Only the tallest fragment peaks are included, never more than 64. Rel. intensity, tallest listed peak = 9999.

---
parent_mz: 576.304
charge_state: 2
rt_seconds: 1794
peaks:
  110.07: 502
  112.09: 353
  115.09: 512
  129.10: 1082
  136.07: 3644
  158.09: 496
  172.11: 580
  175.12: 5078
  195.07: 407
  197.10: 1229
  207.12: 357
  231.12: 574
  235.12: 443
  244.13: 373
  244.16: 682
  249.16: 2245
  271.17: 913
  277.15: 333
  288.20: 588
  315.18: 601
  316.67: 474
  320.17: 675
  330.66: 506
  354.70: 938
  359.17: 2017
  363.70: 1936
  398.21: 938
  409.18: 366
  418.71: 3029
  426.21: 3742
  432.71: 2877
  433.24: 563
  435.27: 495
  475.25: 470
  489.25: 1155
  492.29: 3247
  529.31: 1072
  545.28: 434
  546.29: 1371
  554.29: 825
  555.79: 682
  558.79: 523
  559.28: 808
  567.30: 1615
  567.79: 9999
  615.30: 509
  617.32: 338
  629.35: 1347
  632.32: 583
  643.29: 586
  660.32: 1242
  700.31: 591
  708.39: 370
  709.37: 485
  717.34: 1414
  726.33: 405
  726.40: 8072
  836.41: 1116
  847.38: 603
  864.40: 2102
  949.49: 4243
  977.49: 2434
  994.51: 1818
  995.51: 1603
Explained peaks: y1 175.12, y2 288.20, y3 435.27, y4 492.29, y5 629.35, y5(2+) 315.18, y6 726.40, y6(2+) 363.70, b4 426.21, b6 660.32, b6(2+) 330.66, b7 717.34, b7(2+) 359.17, b8 864.40, b8(2+) 432.71, b9 977.49, b9(2+) 489.25, y1-NH3 158.09, y2-NH3 271.17, y6-NH3 709.37, y7-NH3(2+) 433.24, b2-H2O 195.07, b4-NH3 409.18, b6-NH3 643.29, b7-NH3 700.31, b8-NH3 847.38, a4 398.21, a6 632.32, a8 836.41, a9 949.49, precursor-H2O(2+) 567.30, precursor-NH3(2+) 567.79, internal PH-CO 207.12, internal PH 235.12, Imm-H 110.07, Imm-R-NH3 112.09
Rank 1: (pyro)-QTGRPHGFLR
Certainty: 0.99
Modifications: cyclisation to pyroglutamate on the N-terminus; Theoretical neutral mass: 1150.5996 Da; Precursor neutral mass: 1150.593 Da; Order not fixed by the main ion series: Q1-R4

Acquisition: The protease used was trypsin. Acquired on Orbitrap Fusion Lumos with HCD.